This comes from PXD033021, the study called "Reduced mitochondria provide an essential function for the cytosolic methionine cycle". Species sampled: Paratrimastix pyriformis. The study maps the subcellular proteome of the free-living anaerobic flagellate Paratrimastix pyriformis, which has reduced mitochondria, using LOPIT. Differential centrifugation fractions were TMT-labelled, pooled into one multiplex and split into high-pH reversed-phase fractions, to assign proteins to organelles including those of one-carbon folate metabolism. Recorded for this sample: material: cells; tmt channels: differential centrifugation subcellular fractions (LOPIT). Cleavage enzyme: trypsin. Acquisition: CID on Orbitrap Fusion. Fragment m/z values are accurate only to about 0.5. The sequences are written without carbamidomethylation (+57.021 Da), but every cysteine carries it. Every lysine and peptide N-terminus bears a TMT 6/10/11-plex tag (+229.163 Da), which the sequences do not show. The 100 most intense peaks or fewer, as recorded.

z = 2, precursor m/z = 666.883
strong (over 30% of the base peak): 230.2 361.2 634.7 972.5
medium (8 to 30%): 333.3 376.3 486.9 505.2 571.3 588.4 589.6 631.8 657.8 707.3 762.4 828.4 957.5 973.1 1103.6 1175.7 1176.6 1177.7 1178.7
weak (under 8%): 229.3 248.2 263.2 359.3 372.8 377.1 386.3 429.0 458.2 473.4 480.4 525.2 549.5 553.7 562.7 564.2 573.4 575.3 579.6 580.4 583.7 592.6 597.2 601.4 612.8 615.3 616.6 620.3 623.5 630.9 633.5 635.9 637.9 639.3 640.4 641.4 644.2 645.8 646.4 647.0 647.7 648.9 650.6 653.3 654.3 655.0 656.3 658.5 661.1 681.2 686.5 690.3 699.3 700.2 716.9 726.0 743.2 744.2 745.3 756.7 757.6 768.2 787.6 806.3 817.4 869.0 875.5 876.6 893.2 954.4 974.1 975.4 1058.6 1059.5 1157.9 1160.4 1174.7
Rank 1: MPLQEQ(deam)K, secure
Theoretical neutral mass: 1331.7525 Da
Intensity explained: 41%
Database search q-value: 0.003
Source protein: dihydropyrimidine dehydrogenase (NADP(+)) (PAPYR_7651, A0ABQ8UI72)
Species: Paratrimastix pyriformis
Measured neutral mass: 1331.751 Da
Residues the ladder does not order: none
Matched peaks: y6 972.5; b1 361.2; a1 333.3; y1 376.3; y6(2+) 486.9; y2 505.2; y4 762.4; precursor-H2O(2+) 657.8; b3 571.3; b6 957.5; b5 828.4; y5 875.5; b4 699.3; y1+i 377.1; b2 458.2; y5+i 876.6; y1-NH3 359.3; b4+i 700.2